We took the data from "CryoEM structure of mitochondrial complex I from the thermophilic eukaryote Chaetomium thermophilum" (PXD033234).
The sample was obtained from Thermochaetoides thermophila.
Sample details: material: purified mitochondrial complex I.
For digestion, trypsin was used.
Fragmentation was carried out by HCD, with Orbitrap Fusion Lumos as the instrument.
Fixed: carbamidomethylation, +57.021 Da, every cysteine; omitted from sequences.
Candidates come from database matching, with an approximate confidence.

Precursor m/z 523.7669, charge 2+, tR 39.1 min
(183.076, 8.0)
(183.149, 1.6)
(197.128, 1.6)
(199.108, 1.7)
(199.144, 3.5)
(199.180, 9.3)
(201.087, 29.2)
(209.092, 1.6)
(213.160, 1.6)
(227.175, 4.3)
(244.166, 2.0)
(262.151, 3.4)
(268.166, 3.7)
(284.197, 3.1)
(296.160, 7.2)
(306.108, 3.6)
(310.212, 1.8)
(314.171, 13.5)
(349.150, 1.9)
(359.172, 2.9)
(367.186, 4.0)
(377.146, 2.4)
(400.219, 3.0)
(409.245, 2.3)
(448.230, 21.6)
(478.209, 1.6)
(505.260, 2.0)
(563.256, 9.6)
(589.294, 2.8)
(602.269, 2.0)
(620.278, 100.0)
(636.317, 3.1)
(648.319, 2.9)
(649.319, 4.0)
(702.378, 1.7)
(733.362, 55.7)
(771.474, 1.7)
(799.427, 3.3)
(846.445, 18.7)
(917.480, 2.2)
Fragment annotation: [(262.151, "y2+ +SR"), (448.230, "y3+ +W"), (563.256, "y4+ +D"), (620.278, "y5+ +G"), (733.362, "y6+ +L"), (367.186, "y6++"), (846.445, "y7+ +L"), (917.480, "y8+ +A"), (201.087, "b2+ +EA"), (314.171, "b3+ +L"), (602.269, "y5-H2O+"), (183.076, "b2-H2O+"), (296.160, "b3-H2O+"), (409.245, "b4-H2O+"), (199.180, "int(LL-CO)"), (227.175, "int(LL)"), (284.197, "int(LLG)")]
Peptide call: EALLGDWSR, very strong, 99%
PTMs: none
Chemical formula: C46H71N13O15
Monoisotopic mass: 1045.5193 Da
Cleavages seen: 7 of 8
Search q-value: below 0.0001
Protein match: Uncharacterized protein (CTHT_0063730, G0SEH1)
Species: Chaetomium thermophilum
Residues whose order the peaks leave open: S8-R9
Likely co-fragmented peptide: LGYKPLVPLDEAVR, 3+, precursor 523.97. Ions: y5+ 589.294, y6+ 702.378, b7+ 771.474, y7+ 799.427